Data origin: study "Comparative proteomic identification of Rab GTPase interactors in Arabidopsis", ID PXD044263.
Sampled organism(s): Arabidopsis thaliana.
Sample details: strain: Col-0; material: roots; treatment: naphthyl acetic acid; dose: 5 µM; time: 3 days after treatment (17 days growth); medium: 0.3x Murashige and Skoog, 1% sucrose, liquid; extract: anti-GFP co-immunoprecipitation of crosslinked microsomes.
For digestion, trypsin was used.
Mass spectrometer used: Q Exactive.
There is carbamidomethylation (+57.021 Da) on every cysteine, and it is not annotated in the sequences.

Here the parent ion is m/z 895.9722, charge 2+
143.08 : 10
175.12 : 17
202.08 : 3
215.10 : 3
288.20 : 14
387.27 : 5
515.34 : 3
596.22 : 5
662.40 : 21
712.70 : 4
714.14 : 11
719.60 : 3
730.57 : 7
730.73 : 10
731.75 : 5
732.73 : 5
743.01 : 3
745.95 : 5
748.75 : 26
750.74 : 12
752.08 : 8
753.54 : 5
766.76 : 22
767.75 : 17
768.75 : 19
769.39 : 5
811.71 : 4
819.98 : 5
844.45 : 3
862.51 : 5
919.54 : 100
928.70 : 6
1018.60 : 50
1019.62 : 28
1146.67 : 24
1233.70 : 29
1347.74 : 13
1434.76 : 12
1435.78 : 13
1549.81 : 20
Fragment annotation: 919.54 (y(8)), 1018.60 (y(9)), 1233.70 (y(11)), 1146.67 (y(10)), 662.40 (y(5)), 1549.81 (y(14)), 175.12 (y(1)), 288.20 (y(2)), 1347.74 (y(12)), 1434.76 (y(13)), 143.08 (b(2)), 862.51 (y(7)), 387.27 (y(3)), 202.08 (int(SN)), 515.34 (y(4)), 215.10 (int(VD))
What it could be:
* AAVDSNSQVGSIFQVLR (almost certain, 99%)
Modified residues: none
Calculated mass: 1789.9323 Da
Share of listed intensity explained: 59%
Bond coverage: 14 of 16
Neutral mass: 1789.930 Da